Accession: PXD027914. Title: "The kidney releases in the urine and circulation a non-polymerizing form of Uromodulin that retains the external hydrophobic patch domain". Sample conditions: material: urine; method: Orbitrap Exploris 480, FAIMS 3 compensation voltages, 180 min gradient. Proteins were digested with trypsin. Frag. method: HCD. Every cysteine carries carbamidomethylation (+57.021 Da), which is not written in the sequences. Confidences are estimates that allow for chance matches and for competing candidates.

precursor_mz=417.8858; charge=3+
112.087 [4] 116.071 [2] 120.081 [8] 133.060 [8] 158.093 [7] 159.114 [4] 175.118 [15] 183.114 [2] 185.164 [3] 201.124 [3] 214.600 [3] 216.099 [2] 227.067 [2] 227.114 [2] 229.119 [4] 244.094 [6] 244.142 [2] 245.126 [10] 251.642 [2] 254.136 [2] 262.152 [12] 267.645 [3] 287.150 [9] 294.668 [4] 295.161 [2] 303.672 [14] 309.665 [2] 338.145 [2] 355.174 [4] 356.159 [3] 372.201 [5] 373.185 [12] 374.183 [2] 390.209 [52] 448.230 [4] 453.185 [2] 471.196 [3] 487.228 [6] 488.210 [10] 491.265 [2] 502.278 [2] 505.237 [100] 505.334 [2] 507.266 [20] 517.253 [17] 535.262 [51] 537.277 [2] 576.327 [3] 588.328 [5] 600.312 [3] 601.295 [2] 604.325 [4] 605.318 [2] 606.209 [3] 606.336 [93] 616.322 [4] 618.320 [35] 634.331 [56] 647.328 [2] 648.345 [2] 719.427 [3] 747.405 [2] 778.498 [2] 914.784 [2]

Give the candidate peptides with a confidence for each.
FRSGSVIDQSR - 0.99

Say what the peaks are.
505.24 is y4, 606.34 is a6, 634.33 is b6, 390.21 is y3, 535.26 is b5, 618.32 is y5, 507.27 is a5, 517.25 is b5-H2O, 175.12 is y1, 262.15 is y2, 373.19 is y3-NH3, 245.13 is y2-NH3, 488.21 is y4-NH3, 287.15 is b2-NH3, 120.08 is immonium F, 158.09 is y1-NH3, 487.23 is y4-H2O, 244.09 is int. DQ, 372.20 is y3-H2O, 112.09 is immonium R-NH3, 229.12 is int. ID, 448.23 is b4, 616.32 is b6-H2O, 201.12 is int. ID-CO, 600.31 is y5-H2O, 309.67 is y5^2+, 374.18 is b3-NH3, 601.30 is y5-NH3, 244.14 is y2-H2O, 216.10 is int. QS

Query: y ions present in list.
y1, y2, y3, y4 and y5.

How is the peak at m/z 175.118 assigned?
The peak at m/z 175.118 is y1: the last residue (R), charge 1+.